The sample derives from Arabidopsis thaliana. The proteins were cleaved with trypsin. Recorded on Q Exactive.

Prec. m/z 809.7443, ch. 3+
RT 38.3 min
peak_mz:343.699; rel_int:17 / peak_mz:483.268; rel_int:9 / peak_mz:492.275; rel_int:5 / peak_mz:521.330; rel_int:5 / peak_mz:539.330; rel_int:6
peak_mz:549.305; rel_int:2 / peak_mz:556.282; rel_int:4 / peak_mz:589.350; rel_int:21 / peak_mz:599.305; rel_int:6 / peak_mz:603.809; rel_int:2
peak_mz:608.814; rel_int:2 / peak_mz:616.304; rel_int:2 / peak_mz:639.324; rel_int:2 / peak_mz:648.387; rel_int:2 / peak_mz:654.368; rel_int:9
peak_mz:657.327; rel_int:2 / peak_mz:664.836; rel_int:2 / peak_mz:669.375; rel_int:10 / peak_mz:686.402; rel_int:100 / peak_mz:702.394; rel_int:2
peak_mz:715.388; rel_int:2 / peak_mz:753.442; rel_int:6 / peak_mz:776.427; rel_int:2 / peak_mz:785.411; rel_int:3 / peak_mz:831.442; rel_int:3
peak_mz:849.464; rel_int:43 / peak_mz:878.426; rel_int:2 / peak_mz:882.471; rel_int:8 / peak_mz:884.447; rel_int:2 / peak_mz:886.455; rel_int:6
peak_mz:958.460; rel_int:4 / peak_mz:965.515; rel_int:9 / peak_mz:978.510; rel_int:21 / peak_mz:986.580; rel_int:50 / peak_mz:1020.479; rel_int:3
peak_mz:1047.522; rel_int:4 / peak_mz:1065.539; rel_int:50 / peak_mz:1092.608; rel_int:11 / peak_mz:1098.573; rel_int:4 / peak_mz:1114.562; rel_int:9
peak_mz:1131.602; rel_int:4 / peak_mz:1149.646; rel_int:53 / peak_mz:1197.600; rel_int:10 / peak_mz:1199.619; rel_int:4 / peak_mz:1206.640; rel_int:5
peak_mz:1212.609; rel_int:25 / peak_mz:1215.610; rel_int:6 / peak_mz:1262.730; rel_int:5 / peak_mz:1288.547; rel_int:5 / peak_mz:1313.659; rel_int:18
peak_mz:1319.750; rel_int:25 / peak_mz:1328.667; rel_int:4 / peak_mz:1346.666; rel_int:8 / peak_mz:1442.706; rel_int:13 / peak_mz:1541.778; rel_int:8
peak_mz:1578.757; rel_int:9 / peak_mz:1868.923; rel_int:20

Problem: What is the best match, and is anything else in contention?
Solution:
- MTPTKPMVVETFSEYPPLGRF - 99%

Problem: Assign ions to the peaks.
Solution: 686.40 [y6], 1065.54 [y9], 849.46 [y7], 1212.61 [y10], 978.51 [y8], 589.35 [y5], 1868.92 [y16], 1313.66 [y11], 343.70 [y6^2], 1442.71 [y12], 1197.60 [b11-18], 669.38 [y6-17], 1578.76 [b14], 654.37 [internal PTKPMV], 1114.56 [b10], 1541.78 [y13], 886.46 [b8], 599.31 [b11-18^2], 1215.61 [b11], 1047.52 [y9-18], 556.28 [internal PMVVE], 639.32 [b6-17], 657.33 [y11^2]

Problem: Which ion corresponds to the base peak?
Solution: m/z: 686.402 | Ion: y6 | Description: the last 6 residues (PPLGRF), charge 1+

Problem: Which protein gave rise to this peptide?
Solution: Elongation factor 1-alpha 1 (A1, P0DH99), residues 392 to 412 (not unique: other genes encoding it, 5).

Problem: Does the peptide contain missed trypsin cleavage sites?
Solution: It contains 1, located after R20.